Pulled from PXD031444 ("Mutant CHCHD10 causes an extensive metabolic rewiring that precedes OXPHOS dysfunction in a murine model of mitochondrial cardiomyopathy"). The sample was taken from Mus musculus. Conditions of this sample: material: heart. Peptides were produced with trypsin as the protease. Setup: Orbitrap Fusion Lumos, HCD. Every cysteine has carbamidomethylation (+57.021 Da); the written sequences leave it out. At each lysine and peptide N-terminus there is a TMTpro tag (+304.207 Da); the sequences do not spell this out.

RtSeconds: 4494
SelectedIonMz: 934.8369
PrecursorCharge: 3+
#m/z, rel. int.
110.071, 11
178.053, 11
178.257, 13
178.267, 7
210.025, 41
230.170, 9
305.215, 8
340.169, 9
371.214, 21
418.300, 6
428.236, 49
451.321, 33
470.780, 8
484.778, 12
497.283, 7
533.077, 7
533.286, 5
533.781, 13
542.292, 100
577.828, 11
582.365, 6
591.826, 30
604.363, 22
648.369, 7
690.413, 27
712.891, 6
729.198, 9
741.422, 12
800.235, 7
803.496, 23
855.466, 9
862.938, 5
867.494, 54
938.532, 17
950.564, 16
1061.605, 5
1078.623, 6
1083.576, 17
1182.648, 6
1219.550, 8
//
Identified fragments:
y(1): 451.321
y(4): 690.413
y(5): 803.496
y(6): 950.564
y(7): 1078.623
b(1): 418.300
b(3): 604.363
b(4): 741.422
b(4)²⁺: 371.214
b(5): 855.466
b(5)²⁺: 428.236
b(6)²⁺: 484.778
b(7): 1083.576
b(7)²⁺: 542.292
b(8): 1182.648
b(8)²⁺: 591.826
b(9)²⁺: 648.369
b(10)²⁺: 712.891
b(13)²⁺: 862.938
y(7)-NH3: 1061.605
b(7)-H2O²⁺: 533.286
b(7)-NH3²⁺: 533.781
imm H: 110.071
cleaved tag: 305.215
Peptide: LGEHNIDVLEGNEQFIN[-17.0265]AAK
Conf.: medium